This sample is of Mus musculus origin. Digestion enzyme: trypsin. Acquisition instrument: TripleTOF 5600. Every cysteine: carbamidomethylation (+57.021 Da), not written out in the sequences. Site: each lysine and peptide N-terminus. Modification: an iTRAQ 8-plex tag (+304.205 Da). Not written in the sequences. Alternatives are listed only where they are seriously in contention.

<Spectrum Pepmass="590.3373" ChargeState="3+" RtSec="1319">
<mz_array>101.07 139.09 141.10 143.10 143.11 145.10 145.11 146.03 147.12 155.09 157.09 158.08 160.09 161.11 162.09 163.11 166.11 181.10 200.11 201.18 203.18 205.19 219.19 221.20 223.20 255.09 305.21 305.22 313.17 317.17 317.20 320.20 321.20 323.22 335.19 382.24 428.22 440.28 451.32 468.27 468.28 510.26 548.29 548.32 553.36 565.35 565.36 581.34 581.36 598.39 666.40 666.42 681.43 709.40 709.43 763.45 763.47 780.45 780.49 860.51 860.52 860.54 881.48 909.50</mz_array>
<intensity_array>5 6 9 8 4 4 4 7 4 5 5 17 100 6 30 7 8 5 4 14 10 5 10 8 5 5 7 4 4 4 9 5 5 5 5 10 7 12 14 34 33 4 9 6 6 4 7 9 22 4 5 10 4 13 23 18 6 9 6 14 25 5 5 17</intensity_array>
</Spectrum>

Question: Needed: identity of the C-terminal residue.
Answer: Lysine, K.

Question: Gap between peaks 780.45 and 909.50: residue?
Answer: The gap comes to 129.05. The residue that fits is glutamate (E), residue mass 129.04.

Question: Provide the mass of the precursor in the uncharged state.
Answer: Multiplying (m/z − 1.00728) by 3 gives a neutral mass of 1767.990 Da.

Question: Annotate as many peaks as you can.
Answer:
mz,ion
101.07,imm(Q)
382.24,y4++
440.28,a1
451.32,y1
468.28,b1
548.32,y2-NH3
553.36,a2
565.36,y2
581.36,b2
666.42,y3
681.43,a3
709.43,b3
763.47,y4
780.45,b4
860.51,y5
909.50,b5

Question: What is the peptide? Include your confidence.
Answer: YIQAEPPTNK, 0.99

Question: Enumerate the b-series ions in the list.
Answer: b1, b2, b3, b4 and b5.

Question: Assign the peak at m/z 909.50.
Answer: m/z 909.50 is assigned as b5, that is, the first 5 residues (YIQAE), charge 1+.